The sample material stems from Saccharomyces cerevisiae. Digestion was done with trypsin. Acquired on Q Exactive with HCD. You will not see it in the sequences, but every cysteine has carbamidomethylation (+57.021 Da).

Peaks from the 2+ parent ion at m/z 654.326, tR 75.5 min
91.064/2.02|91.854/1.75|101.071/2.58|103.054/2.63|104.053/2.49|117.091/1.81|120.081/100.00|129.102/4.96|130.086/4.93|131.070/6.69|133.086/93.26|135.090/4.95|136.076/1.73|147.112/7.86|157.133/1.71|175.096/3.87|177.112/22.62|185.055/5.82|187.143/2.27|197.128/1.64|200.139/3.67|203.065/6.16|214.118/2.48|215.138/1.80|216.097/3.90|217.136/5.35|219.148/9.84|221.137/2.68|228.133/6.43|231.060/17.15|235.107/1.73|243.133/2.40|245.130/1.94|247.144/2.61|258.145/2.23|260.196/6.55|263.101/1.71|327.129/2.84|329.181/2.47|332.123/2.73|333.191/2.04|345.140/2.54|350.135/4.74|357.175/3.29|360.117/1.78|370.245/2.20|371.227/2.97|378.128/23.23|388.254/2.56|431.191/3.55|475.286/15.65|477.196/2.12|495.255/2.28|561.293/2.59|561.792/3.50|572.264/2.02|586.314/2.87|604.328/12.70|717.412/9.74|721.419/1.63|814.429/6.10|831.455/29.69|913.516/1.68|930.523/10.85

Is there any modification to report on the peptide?
The answer is no.

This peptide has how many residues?
Length: 11 residues.

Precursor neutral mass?
1306.637 Da, found by subtracting 1.00728 from the m/z and multiplying the difference by 2.

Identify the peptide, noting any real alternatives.
DDFVNLESQLK
Confidence: confident, 99%

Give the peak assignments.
{"y1": 147.112, "y2": 260.196, "y3": 388.254, "y4": 475.286, "y5": 604.328, "y6": 717.412, "y7": 831.455, "y8": 930.523, "b2": 231.060, "b3": 378.128, "b4": 477.196, "y1-H2O": 129.102, "y1-NH3": 130.086, "y3-H2O": 370.245, "y3-NH3": 371.227, "y5-H2O": 586.314, "y7-NH3": 814.429, "b3-H2O": 360.117, "a2": 203.065, "a3": 350.135, "internal-NL-CO": 200.139, "internal-VN": 214.118, "internal-LE-CO": 215.138, "internal-SQ": 216.097, "internal-FV-CO": 219.148, "internal-NL": 228.133, "internal-DF-CO": 235.107, "internal-LE": 243.133, "internal-FV": 247.144, "internal-DF": 263.101, "internal-ESQ-H2O": 327.129, "internal-SQL": 329.181, "internal-ESQ": 345.140, "internal-NLE": 357.175, "imm Q": 101.071, "imm F": 120.081}

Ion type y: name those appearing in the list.
y1, y2, y3, y4, y5, y6, y7 and y8.

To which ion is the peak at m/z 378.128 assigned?
m/z 378.128 corresponds to b3, i.e. the first 3 residues (DDF), charge 1+.

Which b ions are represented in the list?
b2, b3 and b4.

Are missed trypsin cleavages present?
None present.